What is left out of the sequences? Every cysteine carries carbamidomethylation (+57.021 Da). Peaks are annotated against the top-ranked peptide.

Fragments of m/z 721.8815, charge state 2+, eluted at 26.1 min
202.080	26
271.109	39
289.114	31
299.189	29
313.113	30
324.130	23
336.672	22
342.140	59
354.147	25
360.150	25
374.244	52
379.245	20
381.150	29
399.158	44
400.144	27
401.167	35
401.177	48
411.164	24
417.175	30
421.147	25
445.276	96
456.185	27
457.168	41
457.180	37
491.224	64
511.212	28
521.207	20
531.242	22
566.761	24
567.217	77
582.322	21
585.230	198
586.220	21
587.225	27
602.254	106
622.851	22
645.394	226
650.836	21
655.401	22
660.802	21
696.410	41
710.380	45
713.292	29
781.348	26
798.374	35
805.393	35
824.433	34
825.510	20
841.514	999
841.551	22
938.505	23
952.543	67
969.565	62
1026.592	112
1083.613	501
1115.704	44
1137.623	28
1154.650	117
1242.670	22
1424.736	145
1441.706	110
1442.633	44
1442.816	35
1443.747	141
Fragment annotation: 841.51 -> y8, 1083.61 -> y11, 645.39 -> y6, 585.23 -> b7-NH3, 1154.65 -> y12, 1026.59 -> y10, 602.25 -> b7, 445.28 -> y4, 952.54 -> y9-NH3, 969.57 -> y9, 342.14 -> b4-H2O, 374.24 -> y3, 399.16 -> b5-H2O, 457.17 -> b6-NH3, 798.37 -> b9, 289.11 -> b3, 417.18 -> b5, 1137.62 -> y12-NH3, 400.14 -> b5-NH3, 456.19 -> b6-H2O, 781.35 -> b9-NH3, 202.08 -> b2, 360.15 -> b4, 582.32 -> PVSLAN internal
Candidates:
* SNSAGGQPVSLANLK | 99%
Modified residues: none
Formula: C60H103N19O22
Calculated monoisotopic mass: 1441.7525 Da
Explained intensity: 66%
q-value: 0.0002
Peptide ends: one end was not made by the enzyme

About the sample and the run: Organisms in this study: Saccharomyces cerevisiae and Escherichia coli str. K-12 substr. W3110. Experimental condition: extract: newly synthesised protein eluate (amino acid-blocked streptavidin beads). Proteins were proteolysed with trypsin. MS/MS acquired on Bruker Daltonics timsTOF series.